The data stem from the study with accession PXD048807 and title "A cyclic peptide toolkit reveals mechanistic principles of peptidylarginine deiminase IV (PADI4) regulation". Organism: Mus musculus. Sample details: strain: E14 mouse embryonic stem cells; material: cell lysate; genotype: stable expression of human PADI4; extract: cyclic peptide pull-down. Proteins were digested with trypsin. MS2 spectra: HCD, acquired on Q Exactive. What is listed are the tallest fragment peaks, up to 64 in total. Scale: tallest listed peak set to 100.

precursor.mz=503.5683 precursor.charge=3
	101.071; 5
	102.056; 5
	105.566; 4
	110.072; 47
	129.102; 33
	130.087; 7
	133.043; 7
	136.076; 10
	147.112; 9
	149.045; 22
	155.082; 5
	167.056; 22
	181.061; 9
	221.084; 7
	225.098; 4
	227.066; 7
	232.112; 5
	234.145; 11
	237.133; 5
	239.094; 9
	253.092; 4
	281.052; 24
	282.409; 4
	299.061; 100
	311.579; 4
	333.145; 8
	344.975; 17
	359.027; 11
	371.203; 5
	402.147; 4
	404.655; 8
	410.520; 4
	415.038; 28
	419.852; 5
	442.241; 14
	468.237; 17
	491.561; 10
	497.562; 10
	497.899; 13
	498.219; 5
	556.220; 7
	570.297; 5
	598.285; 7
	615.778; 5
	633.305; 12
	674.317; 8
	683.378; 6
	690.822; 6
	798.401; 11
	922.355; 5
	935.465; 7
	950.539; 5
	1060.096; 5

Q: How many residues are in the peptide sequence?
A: Length: 13 residues.

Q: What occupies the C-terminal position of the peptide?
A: Lysine (K).

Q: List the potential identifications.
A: QDAC(cam)VHDLQAHSK
Certainty: confident

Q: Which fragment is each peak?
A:
mz,ion
101.071,a1
110.072,Imm-H
129.102,y1-H2O
130.087,y1-NH3
133.043,Imm-C(cam)
147.112,y1
227.066,b2-NH3
234.145,y2
371.203,y3
404.655,b7-H2O++
442.241,y4
468.237,y8++
497.562,prec-H2O+++
497.899,prec-NH3+++
556.220,b5-H2O
570.297,y5
633.305,y11++
683.378,y6
690.822,y12++
798.401,y7
935.465,y8

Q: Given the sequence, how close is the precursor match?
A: Theoretical m/z = 503.5685, thus error = -0.5 ppm.

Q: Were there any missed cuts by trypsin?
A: Missed sites: 0.

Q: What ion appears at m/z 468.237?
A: The ion y8++ accounts for m/z 468.237: the last 8 residues (HDLQAHSK), charge 2+.